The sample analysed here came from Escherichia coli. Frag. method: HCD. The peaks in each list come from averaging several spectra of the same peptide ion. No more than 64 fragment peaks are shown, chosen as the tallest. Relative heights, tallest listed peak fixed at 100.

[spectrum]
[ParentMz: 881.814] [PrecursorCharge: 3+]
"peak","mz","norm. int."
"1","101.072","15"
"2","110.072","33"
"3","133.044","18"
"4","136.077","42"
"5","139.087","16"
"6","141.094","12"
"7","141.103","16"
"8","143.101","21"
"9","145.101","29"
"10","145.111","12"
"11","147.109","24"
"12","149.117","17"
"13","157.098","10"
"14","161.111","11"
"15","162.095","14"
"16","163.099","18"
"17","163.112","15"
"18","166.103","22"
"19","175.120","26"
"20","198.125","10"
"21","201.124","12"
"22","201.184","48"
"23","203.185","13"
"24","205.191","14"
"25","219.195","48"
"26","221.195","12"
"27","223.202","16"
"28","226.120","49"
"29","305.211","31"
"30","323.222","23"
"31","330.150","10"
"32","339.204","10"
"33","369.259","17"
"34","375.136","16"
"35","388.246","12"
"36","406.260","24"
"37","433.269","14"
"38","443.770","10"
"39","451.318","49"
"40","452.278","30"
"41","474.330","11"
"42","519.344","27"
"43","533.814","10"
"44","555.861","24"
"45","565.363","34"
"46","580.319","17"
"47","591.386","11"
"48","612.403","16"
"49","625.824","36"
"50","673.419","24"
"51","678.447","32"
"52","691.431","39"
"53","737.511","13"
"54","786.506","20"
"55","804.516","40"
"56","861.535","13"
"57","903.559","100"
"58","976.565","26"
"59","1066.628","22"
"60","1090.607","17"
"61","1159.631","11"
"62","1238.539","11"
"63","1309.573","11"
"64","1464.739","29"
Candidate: (+304.21)-TLATIGDNC(+57.02)VDIYPQLNK(+304.21)
Probability correct: 99%
Competing matches: none close
Modified residues: an iTRAQ 8-plex tag on the N-terminus, carbamidomethylation on C9 and an iTRAQ 8-plex tag on K18 | Cleavages seen: 13 of 17 | Protein: Fructoselysine 6-kinase (frlD, P45543) | Protein positions: 3-20 | Stretches of unproven order: A3-T4, C9-D11, P14-Q15
Peak labels:
ion	m/z
y1	451.318
y2	565.363
y3	678.447
y5	903.559
y5++	452.278
y6	1066.628
y6++	533.814
b1	406.260
b2	519.344
b4	691.431
b5	804.516
b6	861.535
b7	976.565
b8	1090.607
b11	1464.739
y5-NH3++	443.770
b4-H2O	673.419
b5-H2O	786.506
internal PQ-CO	198.125
internal PQ	226.120
internal PQL	339.204
internal C(+57.02)VD	375.136
imm(Q)	101.072
imm(C(cam))	133.044
imm(Y)	136.077
whole tag	305.211